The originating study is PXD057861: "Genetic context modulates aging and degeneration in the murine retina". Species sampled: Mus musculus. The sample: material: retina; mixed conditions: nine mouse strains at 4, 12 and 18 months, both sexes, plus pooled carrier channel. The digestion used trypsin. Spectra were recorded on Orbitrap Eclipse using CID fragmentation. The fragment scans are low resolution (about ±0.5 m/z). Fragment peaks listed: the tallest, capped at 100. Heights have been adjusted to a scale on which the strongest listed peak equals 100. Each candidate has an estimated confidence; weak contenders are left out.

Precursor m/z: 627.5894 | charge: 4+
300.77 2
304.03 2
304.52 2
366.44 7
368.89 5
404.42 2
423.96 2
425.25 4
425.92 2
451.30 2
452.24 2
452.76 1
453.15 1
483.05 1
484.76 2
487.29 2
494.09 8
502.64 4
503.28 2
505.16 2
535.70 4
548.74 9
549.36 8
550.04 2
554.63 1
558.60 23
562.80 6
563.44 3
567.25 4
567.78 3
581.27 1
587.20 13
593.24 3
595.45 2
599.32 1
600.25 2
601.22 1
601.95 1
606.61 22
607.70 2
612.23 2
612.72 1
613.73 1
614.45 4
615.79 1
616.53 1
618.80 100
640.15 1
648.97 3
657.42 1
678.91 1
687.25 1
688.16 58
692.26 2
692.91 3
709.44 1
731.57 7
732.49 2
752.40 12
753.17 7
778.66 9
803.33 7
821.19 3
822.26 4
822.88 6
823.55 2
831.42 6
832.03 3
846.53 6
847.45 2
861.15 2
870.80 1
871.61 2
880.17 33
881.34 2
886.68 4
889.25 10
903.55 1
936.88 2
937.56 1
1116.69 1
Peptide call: [TMTpro]-VTLLDGTEYSC[Carbamidomethyl]DLEK[TMTpro]R
Reliability: 99%
Other contenders: none close
Modifications: a TMTpro tag on the N-terminus, carbamidomethylation on C11 and a TMTpro tag on K15; Formula: C96[13C]14H181N23[15N]4O36S; Source protein: Band 4.1-like protein 2 (Epb41l2, O70318); Location: 215-230; Measured neutral mass: 2506.328 Da
Annotation:
mz,ion
618.80,b(3)
688.16,y(8)^2+
880.17,y(12)-18^2+
558.60,b(8)-18^2+
606.61,y(7)^2+
587.20,y(12)-18^3+
752.40,y(9)^2+
889.25,y(12)^2+
548.74,y(11)-18^3+
731.57,b(4)
846.53,b(5)
368.89,y(3)^2+
648.97,b(9)^2+
847.45,b(5) M+1
487.29,b(2)-18
732.49,b(4) M+1